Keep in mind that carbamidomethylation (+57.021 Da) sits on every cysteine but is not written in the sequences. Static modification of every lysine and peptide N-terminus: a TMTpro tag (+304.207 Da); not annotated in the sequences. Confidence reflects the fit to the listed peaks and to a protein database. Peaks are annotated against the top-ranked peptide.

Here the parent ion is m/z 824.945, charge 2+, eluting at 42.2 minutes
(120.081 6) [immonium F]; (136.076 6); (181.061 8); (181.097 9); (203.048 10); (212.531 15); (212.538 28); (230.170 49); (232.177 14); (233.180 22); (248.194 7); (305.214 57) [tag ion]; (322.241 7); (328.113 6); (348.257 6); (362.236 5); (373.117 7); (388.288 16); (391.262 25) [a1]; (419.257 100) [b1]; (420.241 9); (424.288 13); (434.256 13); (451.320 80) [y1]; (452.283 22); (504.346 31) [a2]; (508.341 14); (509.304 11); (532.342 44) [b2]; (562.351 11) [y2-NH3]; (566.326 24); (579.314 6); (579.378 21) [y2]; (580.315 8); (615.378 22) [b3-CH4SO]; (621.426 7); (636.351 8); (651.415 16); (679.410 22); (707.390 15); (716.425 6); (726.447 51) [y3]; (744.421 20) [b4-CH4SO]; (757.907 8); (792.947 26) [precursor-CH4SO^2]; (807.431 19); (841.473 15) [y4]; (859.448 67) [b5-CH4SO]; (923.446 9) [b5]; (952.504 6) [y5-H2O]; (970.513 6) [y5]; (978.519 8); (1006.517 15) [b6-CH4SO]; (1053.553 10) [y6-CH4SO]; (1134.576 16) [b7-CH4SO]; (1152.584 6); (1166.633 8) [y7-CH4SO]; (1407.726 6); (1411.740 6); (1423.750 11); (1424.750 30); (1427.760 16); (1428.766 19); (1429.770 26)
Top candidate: NLM(ox)EDFQK
Posterior probability: 99%
Elemental formula: C60[13C]14H119N13[15N]4O22S; Monoisotopic mass: 1647.8787 Da; Matched intensity: 53%; Backbone bonds with an ion: 7 of 7; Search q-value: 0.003; Protein: Vacuolar protein sorting-associated protein 45 (Vps45, O08700); Position in protein: 289-296; Species: Rattus norvegicus

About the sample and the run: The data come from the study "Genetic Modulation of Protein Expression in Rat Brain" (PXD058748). Biological source: Rattus norvegicus. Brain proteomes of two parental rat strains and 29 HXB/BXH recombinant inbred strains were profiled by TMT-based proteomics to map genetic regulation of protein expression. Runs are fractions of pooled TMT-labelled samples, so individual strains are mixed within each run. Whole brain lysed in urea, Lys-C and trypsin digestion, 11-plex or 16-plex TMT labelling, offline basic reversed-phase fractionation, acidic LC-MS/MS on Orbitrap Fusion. Sample details: material: whole brain. Digestion was done with trypsin. Instrument = Orbitrap Fusion; fragmentation = HCD.